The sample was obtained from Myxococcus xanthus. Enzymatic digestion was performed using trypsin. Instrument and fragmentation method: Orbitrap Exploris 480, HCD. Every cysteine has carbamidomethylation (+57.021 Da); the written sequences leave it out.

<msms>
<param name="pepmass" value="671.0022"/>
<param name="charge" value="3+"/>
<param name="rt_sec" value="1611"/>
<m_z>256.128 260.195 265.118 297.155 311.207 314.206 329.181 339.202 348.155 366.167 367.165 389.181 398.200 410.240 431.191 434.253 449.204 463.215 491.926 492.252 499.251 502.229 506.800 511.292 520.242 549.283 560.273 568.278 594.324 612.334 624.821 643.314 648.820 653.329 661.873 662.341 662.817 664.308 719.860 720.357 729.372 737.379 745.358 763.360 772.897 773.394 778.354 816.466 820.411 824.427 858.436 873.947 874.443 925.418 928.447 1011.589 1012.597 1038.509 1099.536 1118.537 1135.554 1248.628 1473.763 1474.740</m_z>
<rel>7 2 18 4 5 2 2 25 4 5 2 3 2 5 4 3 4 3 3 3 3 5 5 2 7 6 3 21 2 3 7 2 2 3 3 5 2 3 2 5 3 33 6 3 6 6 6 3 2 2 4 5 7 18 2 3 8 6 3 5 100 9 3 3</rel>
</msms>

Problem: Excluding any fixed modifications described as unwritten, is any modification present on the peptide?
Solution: No, none.

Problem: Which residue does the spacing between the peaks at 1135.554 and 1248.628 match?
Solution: The distance between the peaks is 113.074, which fits the residue mass of leucine or isoleucine (L/I), 113.084.

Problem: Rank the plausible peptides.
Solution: TYTTAPQIPIFNDDMKR, 0.99

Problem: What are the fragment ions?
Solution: 265.12 b2 | 297.16 APQ internal | 339.20 PQI internal | 348.16 b3-H2O | 366.17 b3 | 398.20 TAPQ internal | 410.24 APQI internal | 434.25 y3 | 449.20 b4-H2O | 463.22 y7^2 | 520.24 b5-H2O | 549.28 y4 | 568.28 y9^2 | 624.82 y10^2 | 664.31 y5 | 737.38 y12^2 | 745.36 b7-H2O | 763.36 b7 | 772.90 y13^2 | 773.39 y13^2 M+1 | 778.35 y6 | 858.44 b8-H2O | 873.95 y15^2 | 874.44 y15^2 M+1 | 925.42 y7 | 1038.51 y8 | 1118.54 y9-NH3 | 1135.55 y9 | 1248.63 y10 | 1473.76 y12

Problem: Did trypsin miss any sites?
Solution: 1 missed, following K16.

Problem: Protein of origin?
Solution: Uncharacterized protein (BHS09_09700, A0AAE6KRL2), residues 101 to 117 (other genes whose proteins hold it: 1).

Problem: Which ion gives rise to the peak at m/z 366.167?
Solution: The peak at m/z 366.167 is the ion b3, which here means the first 3 residues (TYT), charge 1+.

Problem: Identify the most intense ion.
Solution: mz=1135.554; ion=y9; description=the last 9 residues (PIFNDDMKR), charge 1+